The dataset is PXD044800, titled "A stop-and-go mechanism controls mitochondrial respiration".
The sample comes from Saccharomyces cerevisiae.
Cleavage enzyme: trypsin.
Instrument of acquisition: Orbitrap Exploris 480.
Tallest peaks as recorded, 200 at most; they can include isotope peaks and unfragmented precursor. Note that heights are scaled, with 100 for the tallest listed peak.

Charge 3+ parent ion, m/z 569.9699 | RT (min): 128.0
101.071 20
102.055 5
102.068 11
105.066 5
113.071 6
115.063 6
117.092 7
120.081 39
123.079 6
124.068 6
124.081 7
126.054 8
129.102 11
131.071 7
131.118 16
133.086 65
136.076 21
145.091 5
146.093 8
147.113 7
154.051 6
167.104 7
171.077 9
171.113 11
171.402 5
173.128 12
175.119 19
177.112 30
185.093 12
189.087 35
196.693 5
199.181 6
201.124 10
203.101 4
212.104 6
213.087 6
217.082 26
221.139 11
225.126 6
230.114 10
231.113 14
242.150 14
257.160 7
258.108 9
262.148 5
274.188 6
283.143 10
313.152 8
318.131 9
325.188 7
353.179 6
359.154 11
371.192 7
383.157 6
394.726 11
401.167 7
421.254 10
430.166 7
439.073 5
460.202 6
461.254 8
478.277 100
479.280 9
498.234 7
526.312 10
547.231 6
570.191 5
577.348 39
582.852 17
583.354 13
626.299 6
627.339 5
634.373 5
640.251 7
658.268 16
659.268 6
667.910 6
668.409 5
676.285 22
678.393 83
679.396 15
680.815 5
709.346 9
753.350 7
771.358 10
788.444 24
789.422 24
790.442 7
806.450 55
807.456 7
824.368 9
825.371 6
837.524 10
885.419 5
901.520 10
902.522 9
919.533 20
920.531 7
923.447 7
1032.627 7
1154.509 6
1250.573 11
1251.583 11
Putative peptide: SETTQELLQTVGFVR
Confidence: 99%
Modified residues: none | Calculated mass: 1706.8839 Da | Mass error: +2.3 ppm | Share of listed intensity explained: 59% | Bonds covered: 12 of 14 | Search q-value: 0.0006 | Taxon: Saccharomyces cerevisiae | Measured neutral mass: 1706.888 Da | Residues the ladder does not order: S1-E2, T4-Q5
What each peak is:
478.28	y4
678.39	y6
806.45	y7
120.08	immonium F
577.35	y5
189.09	a2
217.08	b2
789.42	y7-NH3
788.44	y7-H2O
676.29	b6
101.07	immonium Q
919.53	y8
175.12	y1
658.27	b6-H2O
679.40	y6 13C
242.15	internal-LQ
173.13	internal-TV-CO
185.09	internal-TT-H2O
359.15	internal-TQE
394.73	y7-H2O++
421.25	y3
201.12	internal-TV
230.11	internal-TQ
771.36	b7-H2O
901.52	y8-H2O
318.13	b3
902.52	y8-H2O 13C
258.11	internal-QE
479.28	y4 13C
461.25	y4-NH3
257.16	y2-NH3
920.53	y8 13C
1032.63	y9
371.19	internal-QEL
401.17	b4-H2O
807.46	y7 13C
460.20	internal-ETTQ
212.10	internal-TQ-H2O
547.23	b5
659.27	b6-H2O 13C
353.18	internal-QEL-H2O
274.19	y2
885.42	b8-NH3
102.06	immonium E
203.10	internal-TT